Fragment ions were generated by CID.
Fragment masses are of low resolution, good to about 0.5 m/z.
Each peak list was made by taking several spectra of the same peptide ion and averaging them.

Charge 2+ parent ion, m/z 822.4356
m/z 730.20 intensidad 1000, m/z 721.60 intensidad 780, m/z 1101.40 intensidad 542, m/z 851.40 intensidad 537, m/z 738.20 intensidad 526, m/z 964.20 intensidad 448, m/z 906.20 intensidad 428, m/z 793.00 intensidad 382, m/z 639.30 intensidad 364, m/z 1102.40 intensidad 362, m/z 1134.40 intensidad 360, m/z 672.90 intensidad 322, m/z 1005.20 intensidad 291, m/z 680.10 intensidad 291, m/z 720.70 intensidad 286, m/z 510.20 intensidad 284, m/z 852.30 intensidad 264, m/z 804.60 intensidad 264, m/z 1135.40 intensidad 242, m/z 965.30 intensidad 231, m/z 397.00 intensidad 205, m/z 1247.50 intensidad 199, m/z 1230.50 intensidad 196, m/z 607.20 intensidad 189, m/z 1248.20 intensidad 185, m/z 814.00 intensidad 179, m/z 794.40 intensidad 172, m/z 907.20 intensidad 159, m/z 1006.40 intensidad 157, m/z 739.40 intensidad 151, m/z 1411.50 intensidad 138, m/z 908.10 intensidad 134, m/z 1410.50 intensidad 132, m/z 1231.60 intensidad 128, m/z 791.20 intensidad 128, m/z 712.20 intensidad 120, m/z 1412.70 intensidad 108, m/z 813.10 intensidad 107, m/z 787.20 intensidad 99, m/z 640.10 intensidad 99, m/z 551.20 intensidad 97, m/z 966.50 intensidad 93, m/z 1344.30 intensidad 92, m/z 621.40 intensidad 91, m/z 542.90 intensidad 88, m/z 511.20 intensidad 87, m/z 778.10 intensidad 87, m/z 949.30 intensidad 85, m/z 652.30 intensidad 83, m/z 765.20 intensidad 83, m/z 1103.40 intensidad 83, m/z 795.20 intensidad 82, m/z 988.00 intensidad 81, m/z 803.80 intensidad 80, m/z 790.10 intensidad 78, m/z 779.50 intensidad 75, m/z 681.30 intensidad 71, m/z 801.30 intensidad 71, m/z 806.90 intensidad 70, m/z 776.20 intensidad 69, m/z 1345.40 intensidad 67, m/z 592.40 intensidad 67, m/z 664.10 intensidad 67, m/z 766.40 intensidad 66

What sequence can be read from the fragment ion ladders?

Precursor m/z 822.4356 at 2+ works out to 1642.857 Da neutral mass.

y series read C-terminus first; origin at water plus a proton (19.018):
y(n) 510.20: +491.18 = an unassigned stretch
y(n) 639.30: +129.10 = E
y(n) 738.20: +98.90 = V
y(n) 851.40: +113.20 = L/I
y(n) 964.20: +112.80 = L/I
y(n) 1101.40: +137.20 = H
y(n) 1230.50: +129.10 = E
y(n) 1344.30: +113.80 = N
Gap between the last y ion and the whole peptide (MH+): 299.56 = a gap that fits L/I + W (order open)

Series: b; read from: N-terminus; start: a proton (1.007):
b(n) 542.90: +541.89 = an unassigned stretch
b(n) 680.10: +137.20 = H
b(n) 793.00: +112.90 = L/I
b(n) 906.20: +113.20 = L/I
b(n) 1005.20: +99.00 = V
b(n) 1134.40: +129.20 = E
b(n) 1247.50: +113.10 = L/I
b(n) 1410.50: +163.00 = Y
From the final b ion to the full peptide (MH+, water subtracted): 215.35 = a gap that fits K/Q + S, or N + T (order open)

What the steps support is [299.56]NEHLLVELY[215.35]; they leave the rest open. I and L are not distinguished.

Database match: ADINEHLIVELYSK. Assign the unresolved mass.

299.56 Da is ADI, whose residues add up to 299.148.
215.35 Da is SK, whose residues add up to 215.127.
Its calculated mass is 1642.857 Da, and the precursor gives 1642.857.

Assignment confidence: confident, 99%
Assignments: y4 at 510.20, y5 at 639.30, y6 at 738.20, y7 at 851.40, y8 at 964.20, y9 at 1101.40, y9^2 at 551.20, y10 at 1230.50, y11 at 1344.30, y11^2 at 672.90, b5 at 542.90, b6 at 680.10, b7 at 793.00, b8 at 906.20, b9 at 1005.20, b10 at 1134.40, b11 at 1247.50, b12 at 1410.50, b7-NH3 at 776.20, y3 or b4-NH3 at 397.00, precursor-H2O^2 at 813.10, y4 M+1 at 511.20, y7 M+1 at 852.30, b8 M+1 at 907.20, y8 M+1 at 965.30, y9 M+1 at 1102.40, b10 M+1 at 1135.40, y10 M+1 at 1231.60, y11 M+1 at 1345.40, b12 M+1 at 1411.50